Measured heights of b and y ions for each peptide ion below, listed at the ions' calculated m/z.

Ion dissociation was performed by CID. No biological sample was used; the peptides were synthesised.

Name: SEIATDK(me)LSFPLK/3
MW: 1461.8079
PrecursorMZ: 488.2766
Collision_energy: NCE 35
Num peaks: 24
217.082 22 b_2+
252.663 1 y_4++
260.197 2 y_2+
330.166 6 b_3+
352.721 2 y_6++
357.250 4 y_3+
380.198 2 b_7++
401.203 4 b_4+
423.776 3 y_7++
436.740 4 b_8++
480.256 15 b_9++
481.289 8 y_8++
502.251 1 b_5+
504.318 2 y_4+
531.813 13 y_9++
567.332 54 y_10++
591.350 5 y_5+
602.316 6 b_11++
617.278 1 b_6+
623.874 100 y_11++
658.858 2 b_12++
688.395 3 y_12++
704.434 4 y_6+
759.388 2 b_7+

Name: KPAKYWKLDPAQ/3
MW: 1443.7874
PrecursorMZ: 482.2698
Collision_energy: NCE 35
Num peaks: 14
147.076 14 y_1+
315.166 16 y_3+
425.287 3 b_4+
430.193 1 y_4+
508.308 1 b_8++
510.761 1 y_8++
565.821 51 b_9++
574.809 1 y_9++
610.327 6 y_10++
614.348 3 b_10++
649.866 100 b_11++
658.854 74 y_11++
671.372 1 y_6+
774.430 3 b_6+

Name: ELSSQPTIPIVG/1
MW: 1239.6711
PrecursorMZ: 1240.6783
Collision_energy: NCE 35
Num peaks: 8
385.245 3 y_4+
545.257 2 b_5+
696.429 17 y_7+
743.357 3 b_7+
824.488 1 y_8+
856.441 100 b_8+
1066.578 10 b_10+
1165.646 21 b_11+

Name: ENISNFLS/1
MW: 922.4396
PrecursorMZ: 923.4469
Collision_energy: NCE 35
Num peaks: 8
357.177 2 b_3+
444.209 2 b_4+
480.245 2 y_4+
558.252 7 b_5+
567.277 6 y_5+
680.361 5 y_6+
705.320 55 b_6+
818.404 100 b_7+

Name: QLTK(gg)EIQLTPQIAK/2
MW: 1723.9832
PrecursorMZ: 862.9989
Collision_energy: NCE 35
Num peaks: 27
331.234 5 y_3+
459.293 5 y_4+
556.345 100 y_5+
585.336 2 b_4+
633.856 6 b_10++
657.393 65 y_6+
691.904 13 y_11++
697.886 3 b_11++
714.378 5 b_5+
742.428 20 y_12++
754.428 3 b_12++
770.477 32 y_7+
789.946 6 b_13++
798.970 7 y_13++
827.462 17 b_6+
898.536 39 y_8+
955.521 7 b_7+
1011.620 28 y_9+
1068.605 11 b_8+
1140.662 24 y_10+
1169.652 20 b_9+
1266.705 2 b_10+
1382.800 4 y_11+
1394.764 1 b_11+
1483.848 3 y_12+
1507.848 3 b_12+
1578.885 1 b_13+